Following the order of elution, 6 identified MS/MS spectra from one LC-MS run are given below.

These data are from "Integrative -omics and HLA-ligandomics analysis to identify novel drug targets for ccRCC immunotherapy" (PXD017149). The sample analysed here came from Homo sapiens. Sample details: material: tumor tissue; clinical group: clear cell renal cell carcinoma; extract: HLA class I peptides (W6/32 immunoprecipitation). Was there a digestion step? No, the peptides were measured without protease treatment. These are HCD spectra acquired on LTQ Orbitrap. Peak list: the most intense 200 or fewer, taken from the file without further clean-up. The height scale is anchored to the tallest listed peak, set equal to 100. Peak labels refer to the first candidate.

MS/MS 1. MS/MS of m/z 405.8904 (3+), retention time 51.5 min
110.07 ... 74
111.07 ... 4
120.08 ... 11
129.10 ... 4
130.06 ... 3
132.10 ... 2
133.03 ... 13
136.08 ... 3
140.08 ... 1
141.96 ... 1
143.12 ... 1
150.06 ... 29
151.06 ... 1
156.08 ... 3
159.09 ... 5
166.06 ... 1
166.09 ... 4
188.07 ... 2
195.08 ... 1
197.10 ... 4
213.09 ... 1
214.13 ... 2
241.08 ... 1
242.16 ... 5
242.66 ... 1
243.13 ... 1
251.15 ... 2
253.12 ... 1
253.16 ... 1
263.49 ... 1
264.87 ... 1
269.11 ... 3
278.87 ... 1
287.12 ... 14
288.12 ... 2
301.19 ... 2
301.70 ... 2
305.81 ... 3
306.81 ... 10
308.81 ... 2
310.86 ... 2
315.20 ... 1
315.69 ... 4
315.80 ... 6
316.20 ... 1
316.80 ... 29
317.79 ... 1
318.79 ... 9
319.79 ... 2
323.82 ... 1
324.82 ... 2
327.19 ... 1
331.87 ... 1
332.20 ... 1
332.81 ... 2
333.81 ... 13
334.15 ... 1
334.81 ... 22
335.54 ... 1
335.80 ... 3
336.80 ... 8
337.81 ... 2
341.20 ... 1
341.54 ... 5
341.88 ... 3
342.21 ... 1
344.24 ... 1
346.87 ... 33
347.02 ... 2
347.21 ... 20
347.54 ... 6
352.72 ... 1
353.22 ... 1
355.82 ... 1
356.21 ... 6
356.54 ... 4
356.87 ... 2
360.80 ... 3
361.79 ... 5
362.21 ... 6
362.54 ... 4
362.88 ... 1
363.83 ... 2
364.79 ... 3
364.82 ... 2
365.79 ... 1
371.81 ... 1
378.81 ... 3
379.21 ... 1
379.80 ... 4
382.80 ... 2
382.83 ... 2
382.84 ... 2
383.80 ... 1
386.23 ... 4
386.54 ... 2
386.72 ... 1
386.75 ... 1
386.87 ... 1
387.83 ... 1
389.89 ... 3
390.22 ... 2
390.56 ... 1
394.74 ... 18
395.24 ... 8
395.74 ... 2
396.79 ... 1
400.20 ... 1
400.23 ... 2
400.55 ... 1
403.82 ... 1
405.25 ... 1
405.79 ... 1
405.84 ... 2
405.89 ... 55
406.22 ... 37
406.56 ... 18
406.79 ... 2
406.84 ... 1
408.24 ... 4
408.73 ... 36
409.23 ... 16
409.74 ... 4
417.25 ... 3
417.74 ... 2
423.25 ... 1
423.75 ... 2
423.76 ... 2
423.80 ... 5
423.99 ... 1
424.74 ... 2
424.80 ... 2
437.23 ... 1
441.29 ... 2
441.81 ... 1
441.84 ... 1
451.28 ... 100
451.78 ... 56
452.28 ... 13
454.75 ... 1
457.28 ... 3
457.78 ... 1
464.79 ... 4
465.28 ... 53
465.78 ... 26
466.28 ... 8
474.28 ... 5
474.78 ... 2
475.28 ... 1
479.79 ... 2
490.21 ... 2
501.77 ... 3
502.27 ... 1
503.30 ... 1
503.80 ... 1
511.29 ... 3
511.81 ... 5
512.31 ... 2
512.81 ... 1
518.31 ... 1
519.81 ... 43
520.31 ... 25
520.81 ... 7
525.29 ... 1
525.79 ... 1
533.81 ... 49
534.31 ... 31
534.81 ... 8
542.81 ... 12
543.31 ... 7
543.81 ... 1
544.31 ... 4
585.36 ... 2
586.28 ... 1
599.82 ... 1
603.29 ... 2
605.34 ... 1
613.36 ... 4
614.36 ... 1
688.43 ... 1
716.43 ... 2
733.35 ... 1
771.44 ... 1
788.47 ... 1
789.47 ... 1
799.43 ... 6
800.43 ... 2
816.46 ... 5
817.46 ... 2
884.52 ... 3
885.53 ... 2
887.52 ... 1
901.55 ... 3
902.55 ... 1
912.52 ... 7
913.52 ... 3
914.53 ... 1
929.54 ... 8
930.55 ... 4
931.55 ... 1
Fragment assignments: 150.06 (y1+), 287.12 (y2+), 400.20 (y3+), 586.28 (y4+), 733.35 (y5+), 501.77 (y7++), 214.13 (b2+), 242.16 (b4++), 315.69 (b5++), 816.46 (b6+), 408.73 (b6++), 929.54 (b7+), 465.28 (b7++), 533.81 (b8++), 269.11 (y2-H2O+), 197.10 (b2-NH3+), 613.36 (b5-NH3+), 799.43 (b6-NH3+), 912.52 (b7-NH3+), 525.29 (b8-NH3++), 788.47 (a6+), 901.55 (a7+), 405.89 (prec+++), 437.23 (WIH internal), 110.07 (immonium H), 120.08 (immonium F), 159.09 (immonium W), 111.07 (immonium H 13C), 151.06 (y1+ 13C), 242.66 (b4++ 13C), 288.12 (y2+ 13C), 316.20 (b5++ 13C), 406.22 (prec+++ 13C), 406.56 (prec+++ 13C2), 409.23 (b6++ 13C), 409.74 (b6++ 13C2), 465.78 (b7++ 13C), 466.28 (b7++ 13C2), 502.27 (y7++ 13C), 534.31 (b8++ 13C), 534.81 (b8++ 13C2), 614.36 (b5-NH3+ 13C), 789.47 (a6+ 13C), 800.43 (b6-NH3+ 13C), 817.46 (b6+ 13C), 902.55 (a7+ 13C), 913.52 (b7-NH3+ 13C), 914.53 (b7-NH3+ 13C2), 930.55 (b7+ 13C), 931.55 (b7+ 13C2)
Peptide call: GRLRFWIHM, probability 99%
Species: Homo sapiens

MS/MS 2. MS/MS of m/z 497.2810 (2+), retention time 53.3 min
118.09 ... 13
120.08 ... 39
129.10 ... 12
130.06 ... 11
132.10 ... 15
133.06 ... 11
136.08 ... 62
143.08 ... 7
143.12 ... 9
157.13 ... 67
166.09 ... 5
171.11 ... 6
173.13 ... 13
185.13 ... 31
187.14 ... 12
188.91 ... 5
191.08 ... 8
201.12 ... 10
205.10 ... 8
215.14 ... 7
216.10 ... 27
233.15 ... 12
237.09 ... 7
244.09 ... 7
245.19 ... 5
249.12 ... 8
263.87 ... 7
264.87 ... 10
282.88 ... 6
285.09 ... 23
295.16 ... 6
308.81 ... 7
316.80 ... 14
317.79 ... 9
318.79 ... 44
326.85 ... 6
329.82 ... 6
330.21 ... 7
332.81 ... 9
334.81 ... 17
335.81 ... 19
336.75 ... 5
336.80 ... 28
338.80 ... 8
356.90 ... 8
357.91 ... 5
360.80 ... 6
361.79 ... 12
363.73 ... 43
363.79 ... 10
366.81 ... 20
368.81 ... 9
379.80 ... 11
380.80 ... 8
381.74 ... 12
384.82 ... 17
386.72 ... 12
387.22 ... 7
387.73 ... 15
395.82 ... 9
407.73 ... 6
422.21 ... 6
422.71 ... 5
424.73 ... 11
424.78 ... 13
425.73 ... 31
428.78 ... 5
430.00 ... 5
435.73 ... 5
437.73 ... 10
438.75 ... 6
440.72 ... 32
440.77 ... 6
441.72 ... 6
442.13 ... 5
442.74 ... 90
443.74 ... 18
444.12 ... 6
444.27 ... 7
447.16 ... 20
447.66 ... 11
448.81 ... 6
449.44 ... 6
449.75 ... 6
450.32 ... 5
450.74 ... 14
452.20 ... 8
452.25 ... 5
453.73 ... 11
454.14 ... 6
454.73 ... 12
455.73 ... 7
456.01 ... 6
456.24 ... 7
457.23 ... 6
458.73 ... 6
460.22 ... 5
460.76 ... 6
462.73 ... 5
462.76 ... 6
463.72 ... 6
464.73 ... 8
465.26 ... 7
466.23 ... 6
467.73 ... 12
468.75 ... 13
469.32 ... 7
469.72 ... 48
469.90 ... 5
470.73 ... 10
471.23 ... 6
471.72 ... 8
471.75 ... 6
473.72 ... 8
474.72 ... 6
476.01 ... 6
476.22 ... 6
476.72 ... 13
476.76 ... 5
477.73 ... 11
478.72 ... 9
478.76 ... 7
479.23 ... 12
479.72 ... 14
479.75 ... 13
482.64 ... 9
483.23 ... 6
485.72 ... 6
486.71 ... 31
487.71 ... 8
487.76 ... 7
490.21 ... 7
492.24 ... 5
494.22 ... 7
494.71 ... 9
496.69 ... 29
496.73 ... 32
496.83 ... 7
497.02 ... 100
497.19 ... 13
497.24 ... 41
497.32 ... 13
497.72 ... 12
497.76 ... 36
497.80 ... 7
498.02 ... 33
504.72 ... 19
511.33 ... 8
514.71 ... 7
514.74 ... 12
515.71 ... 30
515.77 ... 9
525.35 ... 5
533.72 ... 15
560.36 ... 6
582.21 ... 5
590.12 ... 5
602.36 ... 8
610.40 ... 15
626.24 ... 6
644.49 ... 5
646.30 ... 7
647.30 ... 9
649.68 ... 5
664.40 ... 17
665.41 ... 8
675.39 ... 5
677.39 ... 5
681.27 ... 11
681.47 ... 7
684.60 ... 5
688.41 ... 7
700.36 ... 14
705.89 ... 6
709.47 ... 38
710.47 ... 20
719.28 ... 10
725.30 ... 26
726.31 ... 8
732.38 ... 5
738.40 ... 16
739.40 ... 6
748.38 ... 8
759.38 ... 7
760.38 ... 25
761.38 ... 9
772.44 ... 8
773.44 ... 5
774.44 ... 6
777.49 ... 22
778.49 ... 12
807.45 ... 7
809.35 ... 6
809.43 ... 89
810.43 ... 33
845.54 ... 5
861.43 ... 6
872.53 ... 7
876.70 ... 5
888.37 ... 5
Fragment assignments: 285.09 (y2+), 738.40 (y6+), 809.43 (y7+), 185.13 (b2+), 511.33 (b5+), 610.40 (b6+), 709.47 (b7+), 872.53 (b8+), 157.13 (a2+), 681.47 (a7+), 136.08 (immonium Y), 710.47 (b7+ 13C), 739.40 (y6+ 13C), 810.43 (y7+ 13C)
Peptide call: ALAVRVVYC, probability 99%
Species: Homo sapiens

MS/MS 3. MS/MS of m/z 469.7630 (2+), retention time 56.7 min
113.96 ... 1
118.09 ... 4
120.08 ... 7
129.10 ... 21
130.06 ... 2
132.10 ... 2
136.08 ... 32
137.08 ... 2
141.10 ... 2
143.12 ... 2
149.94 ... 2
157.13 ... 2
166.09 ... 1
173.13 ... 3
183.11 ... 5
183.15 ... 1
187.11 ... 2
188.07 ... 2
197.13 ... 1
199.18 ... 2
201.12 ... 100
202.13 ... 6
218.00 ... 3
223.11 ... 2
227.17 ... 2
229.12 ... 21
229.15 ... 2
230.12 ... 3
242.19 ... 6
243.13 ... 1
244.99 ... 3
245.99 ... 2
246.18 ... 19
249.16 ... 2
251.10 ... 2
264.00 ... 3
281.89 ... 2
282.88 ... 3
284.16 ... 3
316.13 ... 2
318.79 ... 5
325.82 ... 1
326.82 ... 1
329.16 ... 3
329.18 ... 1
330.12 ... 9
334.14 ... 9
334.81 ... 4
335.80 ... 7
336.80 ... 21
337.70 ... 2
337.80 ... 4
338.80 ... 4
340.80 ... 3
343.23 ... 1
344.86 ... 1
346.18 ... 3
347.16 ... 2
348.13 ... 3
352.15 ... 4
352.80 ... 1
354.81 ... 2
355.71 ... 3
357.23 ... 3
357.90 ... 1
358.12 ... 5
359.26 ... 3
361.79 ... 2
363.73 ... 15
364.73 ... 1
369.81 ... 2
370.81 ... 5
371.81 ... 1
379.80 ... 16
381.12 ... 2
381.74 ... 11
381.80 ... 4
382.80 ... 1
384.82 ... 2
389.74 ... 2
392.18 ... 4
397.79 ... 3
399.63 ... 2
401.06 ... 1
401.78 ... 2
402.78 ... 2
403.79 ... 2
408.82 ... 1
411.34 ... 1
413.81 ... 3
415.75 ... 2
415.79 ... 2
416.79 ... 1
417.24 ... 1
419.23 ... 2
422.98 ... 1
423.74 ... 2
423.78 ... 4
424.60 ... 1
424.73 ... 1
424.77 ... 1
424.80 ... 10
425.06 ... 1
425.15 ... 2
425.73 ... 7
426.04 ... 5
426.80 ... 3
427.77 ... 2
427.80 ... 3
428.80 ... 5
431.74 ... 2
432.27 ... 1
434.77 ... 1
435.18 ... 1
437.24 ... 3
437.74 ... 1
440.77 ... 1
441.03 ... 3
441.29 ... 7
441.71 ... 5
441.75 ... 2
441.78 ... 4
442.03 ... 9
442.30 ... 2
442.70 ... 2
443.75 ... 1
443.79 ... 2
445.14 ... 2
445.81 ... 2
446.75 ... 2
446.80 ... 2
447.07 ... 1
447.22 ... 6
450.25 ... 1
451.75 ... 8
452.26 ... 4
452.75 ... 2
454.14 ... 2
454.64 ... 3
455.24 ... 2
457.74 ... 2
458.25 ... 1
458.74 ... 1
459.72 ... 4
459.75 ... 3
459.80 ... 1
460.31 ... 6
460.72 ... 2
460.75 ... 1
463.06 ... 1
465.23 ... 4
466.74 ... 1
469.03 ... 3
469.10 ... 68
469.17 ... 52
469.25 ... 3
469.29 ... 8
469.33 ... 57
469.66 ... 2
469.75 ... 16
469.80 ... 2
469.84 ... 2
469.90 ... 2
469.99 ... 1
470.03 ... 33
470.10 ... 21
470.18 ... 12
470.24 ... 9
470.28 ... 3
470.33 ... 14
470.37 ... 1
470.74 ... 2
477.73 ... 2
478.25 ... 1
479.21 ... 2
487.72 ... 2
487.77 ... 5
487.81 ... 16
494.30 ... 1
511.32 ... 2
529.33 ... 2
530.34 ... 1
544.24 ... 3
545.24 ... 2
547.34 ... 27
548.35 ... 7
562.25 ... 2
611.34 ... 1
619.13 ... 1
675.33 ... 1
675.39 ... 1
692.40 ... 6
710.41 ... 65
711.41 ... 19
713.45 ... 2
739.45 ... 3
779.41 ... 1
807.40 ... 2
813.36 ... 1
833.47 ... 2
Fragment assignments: 118.09 (y1+), 246.18 (y2+), 359.26 (y3+), 460.31 (y4+), 547.34 (y5+), 710.41 (y6+), 355.71 (y6++), 229.12 (b2+), 392.18 (b3+), 479.21 (b4+), 229.15 (y2-NH3+), 442.30 (y4-H2O+), 529.33 (y5-H2O+), 692.40 (y6-H2O+), 562.25 (b5-H2O+), 675.33 (b6-H2O+), 201.12 (a2+), 223.11 (YS-CO internal), 242.19 (IK internal), 251.10 (YS internal), 334.14 (YST-H2O internal), 343.23 (TIK internal), 352.15 (YST internal), 465.23 (LYST internal), 136.08 (immonium Y), 137.08 (immonium Y 13C), 202.13 (a2+ 13C), 230.12 (b2+ 13C), 530.34 (y5-H2O+ 13C), 548.35 (y5+ 13C), 711.41 (y6+ 13C)
Peptide call: DLYSTIKV, probability 99%
Species: Homo sapiens

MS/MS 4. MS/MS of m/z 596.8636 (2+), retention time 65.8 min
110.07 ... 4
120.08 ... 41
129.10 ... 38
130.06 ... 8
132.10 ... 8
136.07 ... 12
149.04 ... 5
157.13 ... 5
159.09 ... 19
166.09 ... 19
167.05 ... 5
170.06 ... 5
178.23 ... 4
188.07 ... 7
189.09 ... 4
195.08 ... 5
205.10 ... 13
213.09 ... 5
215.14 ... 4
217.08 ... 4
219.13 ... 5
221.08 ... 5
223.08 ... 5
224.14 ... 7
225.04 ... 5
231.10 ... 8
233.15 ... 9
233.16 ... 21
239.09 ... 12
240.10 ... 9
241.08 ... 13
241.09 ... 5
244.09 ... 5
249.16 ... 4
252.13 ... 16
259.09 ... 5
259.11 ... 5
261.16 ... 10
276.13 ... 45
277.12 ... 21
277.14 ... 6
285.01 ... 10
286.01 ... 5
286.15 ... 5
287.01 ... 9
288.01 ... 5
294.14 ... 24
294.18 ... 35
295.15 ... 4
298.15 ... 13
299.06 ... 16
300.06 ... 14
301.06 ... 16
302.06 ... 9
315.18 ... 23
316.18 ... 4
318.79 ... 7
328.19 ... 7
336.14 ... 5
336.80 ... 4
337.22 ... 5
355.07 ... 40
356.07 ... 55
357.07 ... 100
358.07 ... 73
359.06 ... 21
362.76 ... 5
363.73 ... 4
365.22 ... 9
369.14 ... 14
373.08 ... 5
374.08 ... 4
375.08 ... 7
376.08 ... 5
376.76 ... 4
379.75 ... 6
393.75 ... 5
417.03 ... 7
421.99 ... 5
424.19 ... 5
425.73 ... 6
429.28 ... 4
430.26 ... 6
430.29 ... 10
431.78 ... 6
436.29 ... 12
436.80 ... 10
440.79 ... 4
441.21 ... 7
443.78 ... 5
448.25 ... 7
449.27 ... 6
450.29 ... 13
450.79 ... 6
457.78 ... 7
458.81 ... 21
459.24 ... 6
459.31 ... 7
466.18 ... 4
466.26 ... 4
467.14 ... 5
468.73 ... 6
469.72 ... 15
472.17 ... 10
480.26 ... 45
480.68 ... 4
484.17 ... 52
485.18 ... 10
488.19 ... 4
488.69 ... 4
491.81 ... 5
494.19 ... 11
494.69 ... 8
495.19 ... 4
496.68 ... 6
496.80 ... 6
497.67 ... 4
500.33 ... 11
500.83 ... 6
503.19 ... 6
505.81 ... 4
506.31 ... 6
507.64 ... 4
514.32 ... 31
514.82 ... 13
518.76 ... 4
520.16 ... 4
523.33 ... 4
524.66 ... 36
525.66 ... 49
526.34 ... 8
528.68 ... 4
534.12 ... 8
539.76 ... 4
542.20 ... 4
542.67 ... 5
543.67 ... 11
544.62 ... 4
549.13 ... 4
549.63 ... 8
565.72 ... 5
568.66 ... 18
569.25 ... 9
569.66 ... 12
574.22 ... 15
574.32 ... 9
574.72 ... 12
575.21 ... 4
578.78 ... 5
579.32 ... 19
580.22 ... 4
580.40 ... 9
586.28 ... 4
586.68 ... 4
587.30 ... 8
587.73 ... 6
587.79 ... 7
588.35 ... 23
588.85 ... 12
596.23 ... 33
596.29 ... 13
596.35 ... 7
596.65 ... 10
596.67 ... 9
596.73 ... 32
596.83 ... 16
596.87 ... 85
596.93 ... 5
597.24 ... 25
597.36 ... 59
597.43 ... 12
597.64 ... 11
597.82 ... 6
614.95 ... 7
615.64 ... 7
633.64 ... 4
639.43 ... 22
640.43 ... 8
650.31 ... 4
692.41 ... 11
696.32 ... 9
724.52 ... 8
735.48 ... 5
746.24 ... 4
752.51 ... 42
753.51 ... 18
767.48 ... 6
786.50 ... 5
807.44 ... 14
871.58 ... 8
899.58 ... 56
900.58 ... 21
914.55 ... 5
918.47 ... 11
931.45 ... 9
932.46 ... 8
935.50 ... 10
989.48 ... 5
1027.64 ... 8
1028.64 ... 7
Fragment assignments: 166.09 (y1+), 294.14 (y2+), 441.21 (y3+), 526.34 (b4+), 639.43 (b5+), 752.51 (b6+), 376.76 (b6++), 899.58 (b7+), 450.29 (b7++), 1027.64 (b8+), 514.32 (b8++), 276.13 (y2-H2O+), 277.12 (y2-NH3+), 424.19 (y3-NH3+), 735.48 (b6-NH3+), 505.81 (b8-NH3++), 724.52 (a6+), 871.58 (a7+), 588.35 (prec-NH3++), 120.08 (immonium F), 277.14 (y2-H2O+ 13C), 295.15 (y2+ 13C), 450.79 (b7++ 13C), 514.82 (b8++ 13C), 588.85 (prec-NH3++ 13C), 640.43 (b5+ 13C), 753.51 (b6+ 13C), 900.58 (b7+ 13C), 1028.64 (b8+ 13C)
Peptide call: KRQLLLFQF, probability 99%
Species: Homo sapiens

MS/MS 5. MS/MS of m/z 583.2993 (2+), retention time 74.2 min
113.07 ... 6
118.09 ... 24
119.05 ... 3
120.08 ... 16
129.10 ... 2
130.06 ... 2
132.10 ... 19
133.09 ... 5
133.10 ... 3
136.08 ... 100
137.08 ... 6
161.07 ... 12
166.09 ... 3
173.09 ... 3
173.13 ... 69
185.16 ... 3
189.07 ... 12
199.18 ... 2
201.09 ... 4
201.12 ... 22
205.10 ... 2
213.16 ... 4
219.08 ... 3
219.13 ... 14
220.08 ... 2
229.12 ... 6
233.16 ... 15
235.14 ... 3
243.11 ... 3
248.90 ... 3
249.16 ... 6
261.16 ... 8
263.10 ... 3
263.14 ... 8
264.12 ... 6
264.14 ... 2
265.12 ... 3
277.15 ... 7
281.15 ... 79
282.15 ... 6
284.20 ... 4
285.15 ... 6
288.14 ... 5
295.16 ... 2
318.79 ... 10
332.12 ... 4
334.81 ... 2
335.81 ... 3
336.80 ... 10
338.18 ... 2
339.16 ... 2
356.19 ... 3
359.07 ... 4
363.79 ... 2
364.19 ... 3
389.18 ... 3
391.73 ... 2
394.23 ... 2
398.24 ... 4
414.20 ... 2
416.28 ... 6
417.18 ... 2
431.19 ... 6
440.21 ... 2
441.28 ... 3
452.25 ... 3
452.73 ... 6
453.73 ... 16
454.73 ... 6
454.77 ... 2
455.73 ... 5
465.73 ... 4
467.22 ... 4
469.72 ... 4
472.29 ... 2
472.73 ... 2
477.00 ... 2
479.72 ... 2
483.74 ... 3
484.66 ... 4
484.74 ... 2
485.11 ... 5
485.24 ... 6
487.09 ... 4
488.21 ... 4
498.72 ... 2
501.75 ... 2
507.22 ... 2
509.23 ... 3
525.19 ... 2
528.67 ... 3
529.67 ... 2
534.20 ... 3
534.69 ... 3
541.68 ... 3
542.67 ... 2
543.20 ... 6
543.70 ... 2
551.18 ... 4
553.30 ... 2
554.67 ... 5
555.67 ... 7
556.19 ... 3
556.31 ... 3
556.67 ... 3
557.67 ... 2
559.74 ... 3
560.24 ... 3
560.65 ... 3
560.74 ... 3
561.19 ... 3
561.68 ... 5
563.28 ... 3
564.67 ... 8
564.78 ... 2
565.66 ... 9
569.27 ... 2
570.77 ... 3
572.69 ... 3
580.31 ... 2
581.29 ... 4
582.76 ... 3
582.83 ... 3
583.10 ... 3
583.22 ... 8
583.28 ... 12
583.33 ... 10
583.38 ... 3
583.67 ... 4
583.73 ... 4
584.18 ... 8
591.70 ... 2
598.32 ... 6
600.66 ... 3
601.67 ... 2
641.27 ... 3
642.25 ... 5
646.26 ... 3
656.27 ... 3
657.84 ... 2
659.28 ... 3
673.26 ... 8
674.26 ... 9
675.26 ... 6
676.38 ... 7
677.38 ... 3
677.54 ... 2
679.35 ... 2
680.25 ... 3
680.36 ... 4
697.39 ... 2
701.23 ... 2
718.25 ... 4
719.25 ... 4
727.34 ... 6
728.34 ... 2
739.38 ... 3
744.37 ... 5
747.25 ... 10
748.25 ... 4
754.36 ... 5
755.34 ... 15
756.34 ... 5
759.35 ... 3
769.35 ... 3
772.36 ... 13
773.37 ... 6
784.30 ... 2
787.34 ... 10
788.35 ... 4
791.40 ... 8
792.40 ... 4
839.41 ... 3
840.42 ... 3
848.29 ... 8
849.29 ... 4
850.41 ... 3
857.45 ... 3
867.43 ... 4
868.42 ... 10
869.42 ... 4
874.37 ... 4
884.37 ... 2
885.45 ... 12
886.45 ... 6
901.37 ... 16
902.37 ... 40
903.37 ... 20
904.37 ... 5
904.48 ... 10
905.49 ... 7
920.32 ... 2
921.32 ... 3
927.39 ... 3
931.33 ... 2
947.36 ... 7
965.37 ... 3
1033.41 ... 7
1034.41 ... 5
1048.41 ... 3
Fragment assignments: 118.09 (y1+), 281.15 (y2+), 394.23 (y3+), 189.07 (b2+), 288.14 (b3+), 417.18 (b4+), 488.21 (b5+), 659.28 (b7+), 772.36 (b8+), 885.45 (b9+), 641.27 (b7-H2O+), 642.25 (b7-NH3+), 754.36 (b8-H2O+), 755.34 (b8-NH3+), 867.43 (b9-H2O+), 868.42 (b9-NH3+), 161.07 (a2+), 389.18 (a4+), 744.37 (a8+), 857.45 (a9+), 284.20 (GLI internal), 285.15 (NGL internal), 356.19 (ANGL internal), 398.24 (NGLI internal), 414.20 (VEAN internal), 431.19 (MVEA internal), 136.08 (immonium Y), 137.08 (immonium Y 13C), 282.15 (y2+ 13C), 756.34 (b8-NH3+ 13C), 773.37 (b8+ 13C), 869.42 (b9-NH3+ 13C), 886.45 (b9+ 13C)
Peptide call: GMVEANGLIYV, probability 99%
Species: Homo sapiens

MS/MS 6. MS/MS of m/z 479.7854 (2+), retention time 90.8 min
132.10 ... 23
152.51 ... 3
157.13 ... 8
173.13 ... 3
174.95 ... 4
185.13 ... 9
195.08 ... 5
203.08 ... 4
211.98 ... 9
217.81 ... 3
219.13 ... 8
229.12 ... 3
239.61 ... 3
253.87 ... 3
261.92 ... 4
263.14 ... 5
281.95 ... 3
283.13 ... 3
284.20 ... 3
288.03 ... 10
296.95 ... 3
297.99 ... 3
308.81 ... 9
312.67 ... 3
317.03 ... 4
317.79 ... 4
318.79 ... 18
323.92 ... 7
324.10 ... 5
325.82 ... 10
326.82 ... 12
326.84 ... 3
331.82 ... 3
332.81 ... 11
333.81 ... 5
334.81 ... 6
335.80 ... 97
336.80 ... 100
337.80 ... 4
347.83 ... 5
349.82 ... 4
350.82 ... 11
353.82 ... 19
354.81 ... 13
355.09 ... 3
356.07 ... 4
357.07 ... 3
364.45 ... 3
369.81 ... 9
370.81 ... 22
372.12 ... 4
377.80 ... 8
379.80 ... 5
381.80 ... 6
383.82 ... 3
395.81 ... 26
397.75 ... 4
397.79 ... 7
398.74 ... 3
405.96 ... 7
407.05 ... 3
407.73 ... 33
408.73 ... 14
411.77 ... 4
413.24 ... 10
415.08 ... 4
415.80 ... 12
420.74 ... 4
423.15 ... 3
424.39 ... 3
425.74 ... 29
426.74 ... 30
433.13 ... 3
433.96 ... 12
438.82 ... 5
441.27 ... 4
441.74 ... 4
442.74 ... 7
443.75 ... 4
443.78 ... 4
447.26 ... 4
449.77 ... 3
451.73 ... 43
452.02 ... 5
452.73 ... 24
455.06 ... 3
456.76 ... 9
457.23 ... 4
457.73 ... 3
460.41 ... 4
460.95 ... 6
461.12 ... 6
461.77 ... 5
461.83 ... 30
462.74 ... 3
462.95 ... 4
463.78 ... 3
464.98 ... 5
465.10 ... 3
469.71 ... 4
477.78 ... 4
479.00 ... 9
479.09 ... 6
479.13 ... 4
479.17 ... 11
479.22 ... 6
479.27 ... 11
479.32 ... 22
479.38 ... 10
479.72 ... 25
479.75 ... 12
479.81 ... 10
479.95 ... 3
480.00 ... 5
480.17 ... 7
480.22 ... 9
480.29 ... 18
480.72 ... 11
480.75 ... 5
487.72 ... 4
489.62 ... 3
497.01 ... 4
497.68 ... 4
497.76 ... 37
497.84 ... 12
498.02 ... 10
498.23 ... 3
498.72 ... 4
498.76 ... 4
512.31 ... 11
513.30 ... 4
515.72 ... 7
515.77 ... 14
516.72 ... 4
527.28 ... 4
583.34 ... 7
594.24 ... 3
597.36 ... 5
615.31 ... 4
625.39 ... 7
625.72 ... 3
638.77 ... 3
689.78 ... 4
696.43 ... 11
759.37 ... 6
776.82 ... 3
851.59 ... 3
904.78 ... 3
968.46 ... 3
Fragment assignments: 132.10 (y1+), 263.14 (y2+), 447.26 (y4+), 185.13 (b2+), 284.20 (b3+), 413.24 (b4+), 512.31 (b5+), 625.39 (b6+), 696.43 (b7+), 157.13 (a2+)
Peptide call: ALVEVIAMI, probability 90%
Species: Homo sapiens